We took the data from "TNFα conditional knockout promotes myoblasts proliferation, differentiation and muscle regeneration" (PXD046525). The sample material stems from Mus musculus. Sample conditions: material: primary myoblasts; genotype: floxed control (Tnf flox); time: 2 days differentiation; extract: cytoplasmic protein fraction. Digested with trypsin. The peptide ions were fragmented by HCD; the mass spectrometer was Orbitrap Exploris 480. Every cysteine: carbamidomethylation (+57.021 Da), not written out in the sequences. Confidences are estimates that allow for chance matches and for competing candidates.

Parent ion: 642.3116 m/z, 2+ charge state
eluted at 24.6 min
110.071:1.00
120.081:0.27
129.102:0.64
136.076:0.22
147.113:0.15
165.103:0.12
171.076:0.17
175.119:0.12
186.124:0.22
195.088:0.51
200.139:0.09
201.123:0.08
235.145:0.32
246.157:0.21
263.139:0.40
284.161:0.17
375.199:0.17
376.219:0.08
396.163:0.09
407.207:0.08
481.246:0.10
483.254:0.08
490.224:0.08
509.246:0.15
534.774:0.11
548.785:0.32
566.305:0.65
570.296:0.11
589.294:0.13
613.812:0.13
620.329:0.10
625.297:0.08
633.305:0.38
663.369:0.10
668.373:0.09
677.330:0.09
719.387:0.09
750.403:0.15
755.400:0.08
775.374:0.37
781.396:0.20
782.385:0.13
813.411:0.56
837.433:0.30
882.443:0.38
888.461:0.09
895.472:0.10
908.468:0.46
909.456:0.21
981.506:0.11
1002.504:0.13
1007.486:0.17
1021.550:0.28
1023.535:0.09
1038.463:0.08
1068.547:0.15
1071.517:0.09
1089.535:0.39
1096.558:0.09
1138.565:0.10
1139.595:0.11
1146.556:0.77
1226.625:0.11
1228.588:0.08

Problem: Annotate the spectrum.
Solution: 175.119 (y1); 246.157 (y2); 375.199 (y3); 490.224 (y4); 589.294 (y5); 775.374 (y6); 888.461 (y7); 1002.504 (y8); 1089.535 (y9); 1146.556 (y10); 195.088 (b2); 396.163 (b4); 509.246 (b5); 1038.463 (b9); 1071.517 (y9-H2O); 633.305 (p-H2O²⁺); 110.071 (imm. H)

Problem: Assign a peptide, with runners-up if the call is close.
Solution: HGSNIWVDEAR (confidence 99%)

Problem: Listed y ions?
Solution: y1, y2, y3, y4, y5, y6, y7, y8, y9 and y10.

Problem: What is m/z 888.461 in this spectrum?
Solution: Peak at m/z 888.461, assigned y7: the last 7 residues (IWVDEAR), charge 1+.